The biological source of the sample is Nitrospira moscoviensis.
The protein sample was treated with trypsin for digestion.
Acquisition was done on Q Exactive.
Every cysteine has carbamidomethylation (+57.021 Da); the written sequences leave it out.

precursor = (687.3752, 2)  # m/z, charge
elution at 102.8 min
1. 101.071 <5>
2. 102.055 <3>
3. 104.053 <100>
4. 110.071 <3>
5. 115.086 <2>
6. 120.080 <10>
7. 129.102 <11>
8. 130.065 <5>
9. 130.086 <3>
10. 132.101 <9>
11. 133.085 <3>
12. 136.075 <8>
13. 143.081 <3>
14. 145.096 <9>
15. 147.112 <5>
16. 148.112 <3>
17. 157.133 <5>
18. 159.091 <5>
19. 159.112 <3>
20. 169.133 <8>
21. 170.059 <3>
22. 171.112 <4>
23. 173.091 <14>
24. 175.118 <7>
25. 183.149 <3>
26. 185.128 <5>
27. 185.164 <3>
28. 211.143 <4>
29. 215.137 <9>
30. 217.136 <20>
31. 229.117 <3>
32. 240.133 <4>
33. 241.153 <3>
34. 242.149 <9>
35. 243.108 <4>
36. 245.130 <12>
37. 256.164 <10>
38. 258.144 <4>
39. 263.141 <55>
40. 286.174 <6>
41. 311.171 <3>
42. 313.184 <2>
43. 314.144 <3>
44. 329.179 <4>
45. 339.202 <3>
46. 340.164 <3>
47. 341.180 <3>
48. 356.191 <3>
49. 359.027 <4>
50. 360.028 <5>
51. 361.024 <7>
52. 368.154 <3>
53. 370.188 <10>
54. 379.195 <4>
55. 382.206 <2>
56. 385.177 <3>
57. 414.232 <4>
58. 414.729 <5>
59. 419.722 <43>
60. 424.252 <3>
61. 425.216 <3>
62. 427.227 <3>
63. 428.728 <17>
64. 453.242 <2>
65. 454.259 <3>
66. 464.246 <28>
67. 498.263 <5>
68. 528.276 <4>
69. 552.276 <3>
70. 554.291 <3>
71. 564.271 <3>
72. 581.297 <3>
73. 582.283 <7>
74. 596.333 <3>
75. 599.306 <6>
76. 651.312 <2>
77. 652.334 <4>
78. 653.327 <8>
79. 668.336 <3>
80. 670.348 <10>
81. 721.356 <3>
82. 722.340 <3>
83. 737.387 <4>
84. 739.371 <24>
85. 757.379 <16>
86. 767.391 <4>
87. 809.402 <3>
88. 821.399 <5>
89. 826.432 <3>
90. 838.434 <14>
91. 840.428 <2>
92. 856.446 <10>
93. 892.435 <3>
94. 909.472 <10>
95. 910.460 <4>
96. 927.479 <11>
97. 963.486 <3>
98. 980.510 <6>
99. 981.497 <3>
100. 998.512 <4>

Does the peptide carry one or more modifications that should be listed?
No, there is none to report.

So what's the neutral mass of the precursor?
It comes to 1372.736 Da, via (m/z − 1.00728) × 2.

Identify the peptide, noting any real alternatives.
TALQNAASVAALML
P(correct): 0.99

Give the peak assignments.
y1 132.101
y2 263.141
b2 173.091
b3 286.174
b4 414.232
b5 528.276
b6 599.306
b7 670.348
b8 757.379
b9 856.446
b10 927.479
b11 998.512
y2-18 245.130
b6-18 581.297
b6-17 582.283
b7-18 652.334
b7-17 653.327
b8-18 739.371
b9-18 838.434
b10-18 909.472
b10-17 910.460
b11-18 980.510
b11-17 981.497
a2 145.096
int(AA-28) 115.086
int(AA) 143.081
int(AL-28) 157.133
int(VA) 171.112
int(AL) 185.128
int(ASV-18) 240.133
int(LQ) 242.149
int(QN) 243.108
int(AAL) 256.164
int(ASV) 258.144
int(ALQ) 313.184
int(QNA) 314.144
int(AASV) 329.179
int(LQN) 356.191
int(ALQN) 427.227
immonium Q 101.071
immonium M 104.053

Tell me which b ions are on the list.
b2, b3, b4, b5, b6, b7, b8, b9, b10 and b11.

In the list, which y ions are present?
y1 and y2.

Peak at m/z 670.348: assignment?
The ion b7 accounts for m/z 670.348: the first 7 residues (TALQNAA), charge 1+.